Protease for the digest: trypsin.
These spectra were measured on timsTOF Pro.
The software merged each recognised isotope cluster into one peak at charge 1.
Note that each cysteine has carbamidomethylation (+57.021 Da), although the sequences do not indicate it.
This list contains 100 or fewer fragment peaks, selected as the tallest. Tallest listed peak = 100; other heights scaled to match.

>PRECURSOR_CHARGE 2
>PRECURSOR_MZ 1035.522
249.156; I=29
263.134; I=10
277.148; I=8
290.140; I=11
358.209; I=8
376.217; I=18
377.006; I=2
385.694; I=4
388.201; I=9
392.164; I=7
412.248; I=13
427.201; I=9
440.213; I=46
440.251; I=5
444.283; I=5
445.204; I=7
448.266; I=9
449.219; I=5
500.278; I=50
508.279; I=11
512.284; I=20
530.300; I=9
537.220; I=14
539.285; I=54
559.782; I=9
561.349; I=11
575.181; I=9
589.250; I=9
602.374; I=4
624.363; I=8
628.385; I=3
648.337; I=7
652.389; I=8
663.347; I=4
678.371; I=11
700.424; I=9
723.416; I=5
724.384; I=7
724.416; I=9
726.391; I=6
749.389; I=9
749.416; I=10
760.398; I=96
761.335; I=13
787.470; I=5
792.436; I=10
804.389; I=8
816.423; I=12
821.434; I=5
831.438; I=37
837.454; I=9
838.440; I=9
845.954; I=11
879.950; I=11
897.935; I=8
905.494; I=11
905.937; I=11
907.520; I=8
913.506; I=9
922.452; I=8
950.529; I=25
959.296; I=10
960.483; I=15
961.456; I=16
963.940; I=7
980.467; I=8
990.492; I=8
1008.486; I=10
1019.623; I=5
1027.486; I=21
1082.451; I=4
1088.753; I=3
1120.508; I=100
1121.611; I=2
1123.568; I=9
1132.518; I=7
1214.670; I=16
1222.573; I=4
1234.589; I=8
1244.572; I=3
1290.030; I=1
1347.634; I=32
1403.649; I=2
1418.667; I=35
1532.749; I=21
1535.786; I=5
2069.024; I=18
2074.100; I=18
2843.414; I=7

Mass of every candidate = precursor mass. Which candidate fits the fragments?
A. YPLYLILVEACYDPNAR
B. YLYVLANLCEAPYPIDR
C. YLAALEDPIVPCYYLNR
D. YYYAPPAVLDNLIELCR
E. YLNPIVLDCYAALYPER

Result: B, YLYVLANLCEAPYPIDR. Tally of matched b and y ions: 0 for A, 14 for B, 0 for C, 0 for D and 0 for E.

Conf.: 99%
Ion assignments: a2 at 249.156, y2 at 290.140, b3 at 440.213, y4 at 500.278, b4 at 539.285, y5 at 663.347, b6 at 723.416, y6 at 760.398, y7 at 831.438, b7 at 837.454, b8 at 950.529, y8 at 960.483, y9 at 1120.508, b10-NH3 at 1222.573, y11 at 1347.634, y12 at 1418.667